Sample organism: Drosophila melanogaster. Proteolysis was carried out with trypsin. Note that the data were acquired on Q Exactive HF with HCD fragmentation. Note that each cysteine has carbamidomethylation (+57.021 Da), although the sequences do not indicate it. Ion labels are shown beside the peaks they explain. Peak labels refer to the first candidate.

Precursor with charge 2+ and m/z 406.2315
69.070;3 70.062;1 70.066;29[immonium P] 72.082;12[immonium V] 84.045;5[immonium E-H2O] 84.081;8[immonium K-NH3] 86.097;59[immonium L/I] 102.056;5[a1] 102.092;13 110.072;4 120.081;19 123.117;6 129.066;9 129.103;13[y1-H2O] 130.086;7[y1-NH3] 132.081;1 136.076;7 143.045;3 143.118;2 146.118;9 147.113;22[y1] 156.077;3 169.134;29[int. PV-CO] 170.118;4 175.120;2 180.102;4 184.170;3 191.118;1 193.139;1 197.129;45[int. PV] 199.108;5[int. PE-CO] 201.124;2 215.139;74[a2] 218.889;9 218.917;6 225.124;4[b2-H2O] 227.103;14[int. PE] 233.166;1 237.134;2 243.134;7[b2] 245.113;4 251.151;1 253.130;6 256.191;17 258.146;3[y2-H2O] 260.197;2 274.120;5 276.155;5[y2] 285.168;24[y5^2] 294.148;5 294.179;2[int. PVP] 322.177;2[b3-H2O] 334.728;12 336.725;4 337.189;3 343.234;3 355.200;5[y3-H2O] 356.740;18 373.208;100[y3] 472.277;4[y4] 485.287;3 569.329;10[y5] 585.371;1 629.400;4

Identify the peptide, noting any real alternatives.
EIPVPEK (near certain, 99%)

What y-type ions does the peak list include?
y1, y2, y3, y4 and y5.

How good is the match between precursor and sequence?
By calculation the m/z is 406.2316, which means an error of -0.3 ppm.

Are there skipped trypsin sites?
Count: 0.

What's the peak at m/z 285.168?
m/z 285.168, ion y5^2, the last 5 residues (PVPEK), charge 2+.